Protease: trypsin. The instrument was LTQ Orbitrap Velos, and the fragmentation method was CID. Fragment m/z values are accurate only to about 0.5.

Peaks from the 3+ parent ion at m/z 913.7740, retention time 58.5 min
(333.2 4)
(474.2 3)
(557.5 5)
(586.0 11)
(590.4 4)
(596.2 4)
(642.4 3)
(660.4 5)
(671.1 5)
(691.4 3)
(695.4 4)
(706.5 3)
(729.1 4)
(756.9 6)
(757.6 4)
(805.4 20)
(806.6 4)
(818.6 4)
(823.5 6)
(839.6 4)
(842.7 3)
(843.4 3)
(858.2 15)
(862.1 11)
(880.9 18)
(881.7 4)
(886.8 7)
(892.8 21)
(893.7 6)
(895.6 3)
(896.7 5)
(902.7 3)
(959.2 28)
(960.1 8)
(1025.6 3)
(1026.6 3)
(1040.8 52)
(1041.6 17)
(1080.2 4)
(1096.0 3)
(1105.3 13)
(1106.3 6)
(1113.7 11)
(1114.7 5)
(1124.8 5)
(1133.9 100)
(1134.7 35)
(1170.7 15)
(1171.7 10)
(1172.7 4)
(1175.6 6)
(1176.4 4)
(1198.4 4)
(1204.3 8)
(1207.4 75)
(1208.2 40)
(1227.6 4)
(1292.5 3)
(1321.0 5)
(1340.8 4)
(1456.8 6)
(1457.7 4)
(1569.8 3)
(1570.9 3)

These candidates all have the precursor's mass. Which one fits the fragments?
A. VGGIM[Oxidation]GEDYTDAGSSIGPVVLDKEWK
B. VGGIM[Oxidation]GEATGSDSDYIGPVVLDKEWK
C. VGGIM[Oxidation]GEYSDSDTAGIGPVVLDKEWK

VGGIM[Oxidation]GEYSDSDTAGIGPVVLDKEWK (C). A count of matched b and y ions gives 22 for A, 19 for B and 28 for C.

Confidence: 99%
Fragment annotation: 333.2 (y2), 474.2 (b5), 586.0 (y10++), 590.4 (y4), 660.4 (b7), 671.1 (y12++), 691.4 (b14-H2O++), 706.5 (y13++), 729.1 (b15++), 818.6 (y6), 823.5 (b8), 858.2 (y16++), 862.1 (y24+++), 880.9 (y25+++), 959.2 (y18++), 1025.6 (b10), 1040.8 (y19++), 1105.3 (y20++), 1113.7 (y9), 1114.7 (y9 isotope), 1133.9 (y21++), 1170.7 (y10), 1171.7 (y10 isotope), 1204.3 (b24++), 1207.4 (y22++), 1227.6 (b12), 1292.5 (y24++), 1321.0 (y25++), 1340.8 (y12), 1456.8 (b15), 1457.7 (b15 isotope), 1569.8 (b16), 1570.9 (b16 isotope)